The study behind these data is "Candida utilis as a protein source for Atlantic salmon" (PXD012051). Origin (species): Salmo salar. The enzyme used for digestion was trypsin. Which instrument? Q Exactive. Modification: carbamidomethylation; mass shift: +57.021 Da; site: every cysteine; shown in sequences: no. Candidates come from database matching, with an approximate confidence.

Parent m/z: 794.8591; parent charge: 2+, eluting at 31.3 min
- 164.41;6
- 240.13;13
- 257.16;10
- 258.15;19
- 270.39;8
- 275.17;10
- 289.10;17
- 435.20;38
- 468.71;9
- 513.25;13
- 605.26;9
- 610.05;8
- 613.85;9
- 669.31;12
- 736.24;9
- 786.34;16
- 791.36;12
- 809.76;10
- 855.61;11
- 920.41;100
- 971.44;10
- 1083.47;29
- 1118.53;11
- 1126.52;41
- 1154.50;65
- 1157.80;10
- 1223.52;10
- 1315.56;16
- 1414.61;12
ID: FRN[+0.9840]GESVEYACQK
Estimated probability: 0.90
Modified residues: deamidation on N3 | Elemental formula: C67H101N19O24S | Mass error: +3.1 ppm | Backbone bonds with an ion: 6 of 12 | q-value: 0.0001 | Species: Salmo salar
Annotation: 257.16 = y2-H2O, 258.15 = y2-NH3, 275.17 = y2, 289.10 = internal-CQ, 435.20 = y3, 605.26 = b5, 669.31 = y5, 786.34 = parent-NH3(2+), 791.36 = b7, 920.41 = b8, 1083.47 = b9, 1126.52 = a10, 1154.50 = b10